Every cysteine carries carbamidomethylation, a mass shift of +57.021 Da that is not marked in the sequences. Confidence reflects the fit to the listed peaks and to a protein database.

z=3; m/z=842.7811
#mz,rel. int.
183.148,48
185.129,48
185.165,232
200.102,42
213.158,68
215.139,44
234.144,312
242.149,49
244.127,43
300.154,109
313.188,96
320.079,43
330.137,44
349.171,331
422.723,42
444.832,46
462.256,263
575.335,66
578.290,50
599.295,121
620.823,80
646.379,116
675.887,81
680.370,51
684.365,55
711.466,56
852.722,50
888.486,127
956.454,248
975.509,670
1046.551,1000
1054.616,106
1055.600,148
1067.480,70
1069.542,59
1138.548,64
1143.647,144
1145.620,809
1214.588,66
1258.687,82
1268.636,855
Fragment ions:
234.14: y2
349.17: y3
462.26: y4
575.34: y5
646.38: y6
888.49: y8
975.51: y9
1046.55: y10
1145.62: y11
1258.69: y12
956.45: b8
1069.54: b9
599.30: b10^2+
1268.64: b11
680.37: b6-18
183.15: a2
185.13: int(AI)
185.17: int(IV-28)
200.10: int(QA)
213.16: int(IV)
242.15: int(LQ)
313.19: int(LQA)
Matches:
* LPTEKEEELQAIVASNQALIDSK (99%)
Neutral mass: 2525.321 Da

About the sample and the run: The biological material was derived from Nitrososphaera viennensis EN76. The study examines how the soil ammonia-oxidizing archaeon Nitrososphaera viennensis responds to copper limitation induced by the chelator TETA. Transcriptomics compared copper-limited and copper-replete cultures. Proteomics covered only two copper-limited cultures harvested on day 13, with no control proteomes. Conditions of this sample: strain: EN76; material: cells; treatment: copper limitation (TETA chelator); time: 13 days; extract: TRIzol protein extract. The peptides come from proteins digested with trypsin. The measurements were made on Q Exactive Plus. Note that fragments of known charge are reported as if singly charged.